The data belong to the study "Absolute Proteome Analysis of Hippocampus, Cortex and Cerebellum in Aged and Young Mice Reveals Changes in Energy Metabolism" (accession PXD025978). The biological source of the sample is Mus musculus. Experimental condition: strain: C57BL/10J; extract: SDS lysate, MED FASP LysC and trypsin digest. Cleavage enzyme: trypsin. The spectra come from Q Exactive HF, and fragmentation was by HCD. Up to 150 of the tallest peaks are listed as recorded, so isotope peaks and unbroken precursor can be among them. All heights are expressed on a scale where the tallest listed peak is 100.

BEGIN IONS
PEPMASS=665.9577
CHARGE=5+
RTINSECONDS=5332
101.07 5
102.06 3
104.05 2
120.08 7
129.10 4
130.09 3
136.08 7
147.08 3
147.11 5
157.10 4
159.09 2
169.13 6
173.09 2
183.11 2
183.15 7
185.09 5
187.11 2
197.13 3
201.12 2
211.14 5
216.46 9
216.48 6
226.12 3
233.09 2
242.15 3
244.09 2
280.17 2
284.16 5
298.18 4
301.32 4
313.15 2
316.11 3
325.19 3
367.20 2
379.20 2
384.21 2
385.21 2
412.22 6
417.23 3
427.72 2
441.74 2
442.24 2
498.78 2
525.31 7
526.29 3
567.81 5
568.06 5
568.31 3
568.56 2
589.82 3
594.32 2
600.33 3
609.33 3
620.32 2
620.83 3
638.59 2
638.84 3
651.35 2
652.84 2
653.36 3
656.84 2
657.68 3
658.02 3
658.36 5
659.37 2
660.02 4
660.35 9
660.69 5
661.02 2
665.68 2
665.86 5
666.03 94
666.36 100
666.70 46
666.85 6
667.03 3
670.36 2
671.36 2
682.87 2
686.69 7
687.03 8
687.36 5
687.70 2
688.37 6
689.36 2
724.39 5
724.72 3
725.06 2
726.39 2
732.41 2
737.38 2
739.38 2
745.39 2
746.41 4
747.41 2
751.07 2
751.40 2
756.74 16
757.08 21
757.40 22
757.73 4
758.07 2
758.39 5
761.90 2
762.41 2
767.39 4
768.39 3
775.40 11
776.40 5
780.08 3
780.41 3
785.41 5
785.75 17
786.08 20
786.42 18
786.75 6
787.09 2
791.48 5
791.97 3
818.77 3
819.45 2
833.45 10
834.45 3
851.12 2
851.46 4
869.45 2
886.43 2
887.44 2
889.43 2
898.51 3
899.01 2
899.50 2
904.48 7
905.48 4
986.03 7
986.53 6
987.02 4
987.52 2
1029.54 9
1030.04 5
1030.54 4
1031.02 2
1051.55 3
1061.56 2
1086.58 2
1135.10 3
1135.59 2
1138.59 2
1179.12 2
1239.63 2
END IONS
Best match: SPQVLYSPVSPLSPHRLLDTSFASSERLNK
How sure: firm, 99%
Modified residues: none
Precursor mass error: +1.6 ppm
Share of listed intensity explained: 44%
Organism: Mus musculus
Order not fixed by the main ion series: S1-P2, P14-D19, S25-N29
Peak annotations: [(101.07, "imm(Q)"), (102.06, "imm(E)"), (120.08, "imm(F)"), (129.10, "y1-H2O"), (130.09, "y1-NH3"), (136.08, "imm(Y)"), (147.11, "y1"), (157.10, "a2"), (169.13, "internal PV-CO"), (183.11, "internal LS-H2O"), (183.15, "internal PL-CO"), (185.09, "b2"), (187.11, "internal VS"), (197.13, "internal PV"), (201.12, "internal LS"), (211.14, "internal PL"), (226.12, "internal PQ"), (280.17, "internal SPL-H2O"), (284.16, "internal SPV"), (298.18, "internal SPL"), (313.15, "b3"), (325.19, "internal PQV"), (385.21, "internal SPLS"), (412.22, "b4"), (417.23, "y7^2"), (525.31, "b5"), (620.32, "y11^2"), (620.83, "y11^2+i"), (657.68, "y17^3"), (658.02, "y17^3+i"), (658.36, "y17^3+2i"), (670.36, "b6-H2O"), (671.36, "b6-H2O+i"), (686.69, "y18^3"), (687.03, "y18^3+i"), (687.36, "y18^3+2i"), (687.70, "y18^3+3i"), (688.37, "b6"), (724.39, "y19^3"), (724.72, "y19^3+i"), (725.06, "y19^3+2i"), (746.41, "y6"), (747.41, "y6+i"), (756.74, "y20^3"), (757.08, "y20^3+i"), (757.40, "b7-H2O"), (775.40, "b7"), (776.40, "b7+i"), (785.75, "y21^3"), (786.08, "y21^3+i"), (786.42, "y21^3+2i"), (786.75, "y21^3+3i"), (818.77, "y22^3"), (833.45, "y7"), (851.12, "y23^3"), (851.46, "y23^3+i"), (904.48, "y8"), (905.48, "y8+i"), (986.03, "y17^2"), (986.53, "y17^2+i"), (987.02, "y17^2+2i"), (987.52, "y17^2+3i"), (1029.54, "y18^2"), (1051.55, "y9"), (1138.59, "y10"), (1239.63, "y11")]